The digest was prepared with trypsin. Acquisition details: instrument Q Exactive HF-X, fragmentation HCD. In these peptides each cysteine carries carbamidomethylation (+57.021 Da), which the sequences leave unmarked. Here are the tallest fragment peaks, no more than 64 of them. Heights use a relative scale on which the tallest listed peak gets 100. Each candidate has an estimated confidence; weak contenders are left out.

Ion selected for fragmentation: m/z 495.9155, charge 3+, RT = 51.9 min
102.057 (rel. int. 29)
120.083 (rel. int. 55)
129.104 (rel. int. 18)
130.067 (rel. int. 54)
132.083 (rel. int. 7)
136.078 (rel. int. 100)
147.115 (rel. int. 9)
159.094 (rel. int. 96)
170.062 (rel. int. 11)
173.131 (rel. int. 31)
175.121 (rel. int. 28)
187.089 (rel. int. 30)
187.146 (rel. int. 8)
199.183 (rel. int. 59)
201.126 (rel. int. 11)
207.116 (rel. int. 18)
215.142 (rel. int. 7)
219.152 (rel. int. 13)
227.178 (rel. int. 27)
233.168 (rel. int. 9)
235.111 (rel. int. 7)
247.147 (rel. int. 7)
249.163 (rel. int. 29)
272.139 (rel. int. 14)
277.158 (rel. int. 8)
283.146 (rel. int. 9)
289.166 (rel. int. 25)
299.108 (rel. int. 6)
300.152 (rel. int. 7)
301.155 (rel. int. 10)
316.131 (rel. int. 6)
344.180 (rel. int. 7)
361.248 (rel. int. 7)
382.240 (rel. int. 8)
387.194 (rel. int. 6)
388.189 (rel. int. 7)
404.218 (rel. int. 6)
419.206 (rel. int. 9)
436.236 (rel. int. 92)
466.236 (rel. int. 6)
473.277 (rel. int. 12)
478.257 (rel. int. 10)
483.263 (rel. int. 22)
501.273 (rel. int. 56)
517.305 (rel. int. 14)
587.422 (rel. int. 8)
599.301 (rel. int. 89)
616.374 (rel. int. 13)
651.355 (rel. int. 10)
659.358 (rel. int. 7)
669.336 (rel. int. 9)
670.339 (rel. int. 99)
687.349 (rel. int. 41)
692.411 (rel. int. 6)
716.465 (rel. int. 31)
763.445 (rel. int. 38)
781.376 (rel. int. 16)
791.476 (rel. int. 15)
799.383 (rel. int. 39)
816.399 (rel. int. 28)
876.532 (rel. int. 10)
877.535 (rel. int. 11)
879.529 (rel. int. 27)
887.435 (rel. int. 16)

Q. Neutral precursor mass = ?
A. Neutral mass: 1484.725 Da; formula: (m/z − 1.00728) × 3.

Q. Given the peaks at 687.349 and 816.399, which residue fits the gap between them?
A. Subtraction gives 129.050, which matches the residue mass of glutamate (E) (129.043).

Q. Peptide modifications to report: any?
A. No modifications to list.

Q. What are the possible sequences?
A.
1. KGDSLWEAYFNR - 99%

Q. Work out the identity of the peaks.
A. 175.12: y1, 289.17: y2, 436.24: y3, 599.30: y4, 300.15: y4^2+, 670.34: y5, 799.38: y6, 301.16: b3, 388.19: b4, 501.27: b5, 687.35: b6, 344.18: b6^2+, 816.40: b7, 887.44: b8, 272.14: y2-17, 419.21: y3-17, 781.38: y6-18, 283.15: b3-18, 483.26: b5-18, 473.28: a5, 659.36: a6, 173.13: internal SL-28, 201.13: internal SL, 207.12: internal AY-28, 235.11: internal AY, 316.13: internal WE, 102.06: immonium E, 120.08: immonium F, 136.08: immonium Y, 159.09: immonium W
Another precursor seems to contribute: IYELLLTK, charge 2, m/z 496.81; its peaks: 147.12: y1, 277.16: b2, 361.25: y3, 587.42: y5, 716.47: y6, 879.53: y7